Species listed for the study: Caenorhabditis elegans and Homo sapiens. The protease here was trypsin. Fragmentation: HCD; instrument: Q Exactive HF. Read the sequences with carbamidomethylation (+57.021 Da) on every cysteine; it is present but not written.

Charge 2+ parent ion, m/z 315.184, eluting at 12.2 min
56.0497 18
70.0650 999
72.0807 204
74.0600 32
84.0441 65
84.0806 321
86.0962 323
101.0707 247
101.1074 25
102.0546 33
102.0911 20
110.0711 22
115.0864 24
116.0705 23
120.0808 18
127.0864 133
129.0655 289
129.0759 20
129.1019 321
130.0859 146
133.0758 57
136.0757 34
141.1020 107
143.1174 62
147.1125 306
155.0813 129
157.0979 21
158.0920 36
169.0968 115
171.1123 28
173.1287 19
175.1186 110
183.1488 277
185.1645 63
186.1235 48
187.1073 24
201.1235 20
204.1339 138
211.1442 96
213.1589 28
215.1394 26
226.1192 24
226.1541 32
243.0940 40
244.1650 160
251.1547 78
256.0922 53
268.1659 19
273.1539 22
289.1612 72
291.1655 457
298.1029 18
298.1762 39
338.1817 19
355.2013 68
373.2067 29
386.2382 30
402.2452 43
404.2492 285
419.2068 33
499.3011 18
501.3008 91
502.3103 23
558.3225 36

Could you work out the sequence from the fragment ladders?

Precursor: m/z 315.184; charge: 2+; neutral mass: 628.353 Da.

y series read C-terminus first; origin at water plus a proton (19.018):
y1 147.1125: +128.0947 = K
y2 204.1339: +57.0214 = G
y3 291.1655: +87.0316 = S
y4 404.2492: +113.0837 = L/I
y5 501.3008: +97.0516 = P
y6 558.3225: +57.0217 = G
Step from the last y ion to MH+: 71.04 = A

Reading the b ions from the N-terminus, with a proton (1.007) as the start:
b(n) 129.0655: +128.0582 = a gap (could be Q, or A + G, in either order)
b(n) 226.1192: +97.0537 = P

Match = AGPLSGK, mass (calc.) = 628.354 Da. Caveat: nothing in these steps tells L from I.

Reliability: confident
Annotated peaks: P immonium at 70.0650, K-NH3 immonium at 84.0806, L/I immonium at 86.0962, a2 at 101.0707, K immonium at 101.1074, GP-CO internal at 127.0864, b2 at 129.0655, y1-H2O at 129.1019, y1-NH3 at 130.0859, y1 at 147.1125, GP internal at 155.0813, LS-CO internal at 173.1287, PL-CO internal at 183.1488, y2-H2O at 186.1235, y2-NH3 at 187.1073, LS internal at 201.1235, y2 at 204.1339, PL internal at 211.1442, b3 at 226.1192, y5++ at 251.1547, GPL internal at 268.1659, y3-H2O at 273.1539, y3 at 291.1655, PLS internal at 298.1762, y4-H2O at 386.2382, y4 at 404.2492, y5 at 501.3008, y6 at 558.3225